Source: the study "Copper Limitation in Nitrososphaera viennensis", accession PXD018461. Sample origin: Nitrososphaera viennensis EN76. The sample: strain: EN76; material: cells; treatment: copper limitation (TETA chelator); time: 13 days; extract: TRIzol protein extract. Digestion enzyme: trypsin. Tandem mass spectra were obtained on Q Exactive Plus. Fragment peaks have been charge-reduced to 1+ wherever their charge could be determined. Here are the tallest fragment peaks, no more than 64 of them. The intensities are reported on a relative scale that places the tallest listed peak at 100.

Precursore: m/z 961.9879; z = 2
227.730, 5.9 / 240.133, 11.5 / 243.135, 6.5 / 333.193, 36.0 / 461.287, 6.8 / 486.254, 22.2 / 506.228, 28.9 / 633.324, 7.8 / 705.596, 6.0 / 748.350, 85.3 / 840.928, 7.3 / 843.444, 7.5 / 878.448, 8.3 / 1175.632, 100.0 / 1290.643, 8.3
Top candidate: LEKDFDPSIGC[+57.0215]SIKWK, high
Precursor mass error: +0.2 ppm; Matched intensity: 91%; Cleavages seen: 7 of 15; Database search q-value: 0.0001; Observed mass: 1921.961 Da
Fragment assignments: [(1175.632, "y10+"), (748.350, "b6+"), (333.193, "y2+"), (506.228, "int. KDFD"), (486.254, "b4+"), (878.448, "y7+"), (1290.643, "y11+"), (633.324, "b5+"), (840.928, "y14++"), (461.287, "y3+"), (243.135, "b2+")]